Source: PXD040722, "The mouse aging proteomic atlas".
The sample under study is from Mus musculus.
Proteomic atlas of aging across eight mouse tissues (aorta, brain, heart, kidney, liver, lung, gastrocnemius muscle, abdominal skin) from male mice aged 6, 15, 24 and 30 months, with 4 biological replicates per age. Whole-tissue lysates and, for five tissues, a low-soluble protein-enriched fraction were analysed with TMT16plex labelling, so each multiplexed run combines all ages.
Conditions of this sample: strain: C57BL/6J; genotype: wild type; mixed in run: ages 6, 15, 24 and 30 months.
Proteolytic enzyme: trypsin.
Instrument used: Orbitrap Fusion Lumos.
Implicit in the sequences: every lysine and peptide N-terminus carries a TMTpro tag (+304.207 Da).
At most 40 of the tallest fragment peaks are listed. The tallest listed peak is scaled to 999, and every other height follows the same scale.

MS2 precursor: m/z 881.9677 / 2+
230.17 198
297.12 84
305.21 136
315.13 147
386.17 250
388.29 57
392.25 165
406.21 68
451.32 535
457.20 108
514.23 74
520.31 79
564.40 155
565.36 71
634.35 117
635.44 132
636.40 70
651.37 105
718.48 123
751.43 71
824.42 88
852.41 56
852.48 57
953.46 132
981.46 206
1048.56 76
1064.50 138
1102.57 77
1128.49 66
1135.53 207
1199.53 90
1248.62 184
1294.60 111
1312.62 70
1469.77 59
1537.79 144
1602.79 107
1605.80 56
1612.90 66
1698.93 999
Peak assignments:
305.21,cleaved tag
392.25,b1
451.32,y1
520.31,b2
564.40,y2
634.35,b3
635.44,y3
718.48,y4-CH4SO
824.42,a4
852.41,b4
953.46,a5
981.46,b5
1064.50,b6-CH4SO
1128.49,b6
1135.53,b7-CH4SO
1199.53,b7
1248.62,b8-CH4SO
1294.60,b8-H2O
1312.62,b8
Matches:
#1 SQNW[Dioxidation]EM[Oxidation]AIK: probable, 90%
Mods: dioxidation on W4 and oxidation on M6; Calculated mass: 1761.9217 Da; Mass error: -0.5 ppm; From protein: Peptidyl-prolyl cis-trans isomerase D (Ppid, Q9CR16); Organism: Mus musculus; Precursor neutral mass: 1761.921 Da